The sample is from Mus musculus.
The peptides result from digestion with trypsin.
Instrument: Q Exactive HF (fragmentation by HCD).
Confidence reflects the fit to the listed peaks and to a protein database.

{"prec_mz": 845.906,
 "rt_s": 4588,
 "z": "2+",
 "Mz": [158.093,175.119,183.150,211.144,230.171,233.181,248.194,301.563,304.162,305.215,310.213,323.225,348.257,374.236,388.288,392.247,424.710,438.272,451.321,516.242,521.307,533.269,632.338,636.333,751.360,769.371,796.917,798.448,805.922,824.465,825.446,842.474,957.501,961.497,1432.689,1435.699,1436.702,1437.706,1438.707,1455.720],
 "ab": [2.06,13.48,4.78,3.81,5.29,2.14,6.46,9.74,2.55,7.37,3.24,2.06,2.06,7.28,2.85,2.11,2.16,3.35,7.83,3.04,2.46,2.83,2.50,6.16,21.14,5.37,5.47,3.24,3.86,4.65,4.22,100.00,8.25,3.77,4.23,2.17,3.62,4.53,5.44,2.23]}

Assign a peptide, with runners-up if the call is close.
[+304.2071]-S[+79.9663]FDDPIVQTER (firm, 99%)

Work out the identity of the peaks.
158.093 is y1-NH3 | 175.119 is y1 | 183.150 is PI-CO internal | 211.144 is PI internal | 304.162 is y2 | 305.215 is cleaved tag | 310.213 is PIV internal | 438.272 is PIVQ internal | 516.242 is y4-NH3 | 521.307 is b2-H3PO4 | 533.269 is y4 | 632.338 is y5 | 636.333 is b3-H3PO4 | 751.360 is b4-H3PO4 | 796.917 is prec-H3PO4++ | 824.465 is y7-H2O | 825.446 is y7-NH3 | 842.474 is y7 | 957.501 is y8 | 961.497 is b6-H3PO4